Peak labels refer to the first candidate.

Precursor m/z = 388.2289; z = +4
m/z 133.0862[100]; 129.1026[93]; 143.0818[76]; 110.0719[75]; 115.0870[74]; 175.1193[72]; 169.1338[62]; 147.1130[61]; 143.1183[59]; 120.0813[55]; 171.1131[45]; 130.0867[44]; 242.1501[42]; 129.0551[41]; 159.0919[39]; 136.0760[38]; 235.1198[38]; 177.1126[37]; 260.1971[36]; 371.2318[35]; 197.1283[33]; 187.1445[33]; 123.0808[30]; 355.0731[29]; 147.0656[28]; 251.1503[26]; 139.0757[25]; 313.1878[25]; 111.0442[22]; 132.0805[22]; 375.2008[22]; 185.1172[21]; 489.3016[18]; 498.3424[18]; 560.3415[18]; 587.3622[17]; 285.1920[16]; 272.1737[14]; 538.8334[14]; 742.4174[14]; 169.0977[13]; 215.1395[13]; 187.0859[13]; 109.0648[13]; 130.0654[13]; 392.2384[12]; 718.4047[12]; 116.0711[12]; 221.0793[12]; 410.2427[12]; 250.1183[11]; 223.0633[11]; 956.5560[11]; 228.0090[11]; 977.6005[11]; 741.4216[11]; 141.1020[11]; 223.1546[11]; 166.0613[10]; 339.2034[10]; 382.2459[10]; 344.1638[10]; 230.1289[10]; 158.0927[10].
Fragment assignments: 110.0719 = imm. H, 129.1026 = y_1-H2O, 130.0867 = y_1-NH3, 143.1183 = a_2, 147.1130 = y_1, 171.1131 = b_2, 242.1501 = b_3, 260.1971 = y_2, 285.1920 = a_4, 313.1878 = b_4, 339.2034 = int AAPV, 344.1638 = int PVM(+15.99), 382.2459 = a_5, 410.2427 = b_5
Candidate sequences:
* VAAAPVM(+15.99)LDRLHLK - good, 90%
Modifications: oxidation on M7
Calculated monoisotopic mass: 1548.8810 Da
Bond coverage: 6 of 13

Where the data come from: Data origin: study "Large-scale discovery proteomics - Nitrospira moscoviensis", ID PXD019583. Species sampled: Nitrospira moscoviensis. The peptides come from proteins digested with trypsin. The peptides were measured on Q Exactive.